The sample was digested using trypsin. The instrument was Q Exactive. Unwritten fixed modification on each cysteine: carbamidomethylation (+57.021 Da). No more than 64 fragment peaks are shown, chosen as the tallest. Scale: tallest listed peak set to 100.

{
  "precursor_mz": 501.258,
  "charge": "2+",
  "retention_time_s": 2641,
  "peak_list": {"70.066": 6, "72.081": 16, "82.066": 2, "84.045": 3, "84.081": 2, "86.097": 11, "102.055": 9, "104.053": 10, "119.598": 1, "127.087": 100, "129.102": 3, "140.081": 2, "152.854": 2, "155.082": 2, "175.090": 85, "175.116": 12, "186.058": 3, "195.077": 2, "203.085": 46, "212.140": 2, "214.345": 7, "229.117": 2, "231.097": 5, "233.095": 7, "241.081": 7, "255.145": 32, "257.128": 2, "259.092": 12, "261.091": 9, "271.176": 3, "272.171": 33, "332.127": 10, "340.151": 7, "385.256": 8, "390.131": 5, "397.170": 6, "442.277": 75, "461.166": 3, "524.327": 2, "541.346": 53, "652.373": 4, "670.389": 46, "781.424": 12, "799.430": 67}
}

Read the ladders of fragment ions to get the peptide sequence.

The precursor at m/z 501.258 with charge 2+ has a neutral mass of 1000.501 Da.

y-ion series, C-terminus onward, starting at 19.018 (water plus a proton):
y1 175.116: +156.098 = R
y2 272.171: +97.055 = P
y3 385.256: +113.085 = L/I
y4 442.277: +57.021 = G
y5 541.346: +99.069 = V
y6 670.389: +129.043 = E
y7 799.430: +129.041 = E
Difference between MH+ and the last y ion: 202.08 = a mass that would fit A + M, or D + S, or T + T

b-ion ladder, read starting at the N-terminus, from a single proton (1.007):
b2 203.085: +202.078 = a mass that would fit A + M, or D + S, or T + T
b3 332.127: +129.042 = E
b4 461.166: +129.039 = E

Partial sequence: {202.078}EEVGLPR. Any L could be I.

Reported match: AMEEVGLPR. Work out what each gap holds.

AM weighs 202.078, for the gap of 202.078.
Total: 1000.501 Da calculated, 1000.501 Da from the precursor.

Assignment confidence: firm, 99%
Assignments: 70.066 = P immonium; 72.081 = V immonium; 84.045 = E-H2O immonium; 86.097 = L/I immonium; 102.055 = E immonium; 104.053 = M immonium; 175.090 = a2; 175.116 = y1; 203.085 = b2; 229.117 = internal-EV; 231.097 = internal-EE-CO; 233.095 = internal-ME-CO; 241.081 = internal-EE-H2O; 255.145 = y2-NH3; 259.092 = internal-EE; 261.091 = internal-ME; 271.176 = y5^2; 272.171 = y2; 332.127 = b3; 385.256 = y3; 390.131 = internal-MEE; 442.277 = y4; 461.166 = b4; 541.346 = y5; 652.373 = y6-H2O; 670.389 = y6; 781.424 = y7-H2O; 799.430 = y7